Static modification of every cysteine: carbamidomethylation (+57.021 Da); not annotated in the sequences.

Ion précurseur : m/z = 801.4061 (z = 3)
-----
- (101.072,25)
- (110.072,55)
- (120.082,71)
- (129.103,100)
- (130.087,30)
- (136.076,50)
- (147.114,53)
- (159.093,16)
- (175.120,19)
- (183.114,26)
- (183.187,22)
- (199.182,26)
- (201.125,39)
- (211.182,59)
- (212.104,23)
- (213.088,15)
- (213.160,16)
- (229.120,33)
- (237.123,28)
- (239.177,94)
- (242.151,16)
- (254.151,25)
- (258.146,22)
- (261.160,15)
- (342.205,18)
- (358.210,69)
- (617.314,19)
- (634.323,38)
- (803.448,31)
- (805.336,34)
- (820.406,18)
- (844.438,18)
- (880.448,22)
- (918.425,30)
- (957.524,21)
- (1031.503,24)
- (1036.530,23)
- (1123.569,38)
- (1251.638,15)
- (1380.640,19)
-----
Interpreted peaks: y1 (147.114), y5 (634.323), y1-H2O (129.103), y1-NH3 (130.087), y2-NH3 (258.146), a2 (237.123), int. LID (342.205), Q immonium (101.072), H immonium (110.072), F immonium (120.082), Y immonium (136.076)
Interpretation: TYTHLIDELDDPNKLPDFQK (confidence 60%)

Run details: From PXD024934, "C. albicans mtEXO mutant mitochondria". Material from Candida albicans was analysed. Sample details: material: isolated mitochondria; extract: FASP trypsin digest. enzyme=trypsin. Mass spectrometer: LTQ Orbitrap Elite. Fragmentation method: HCD.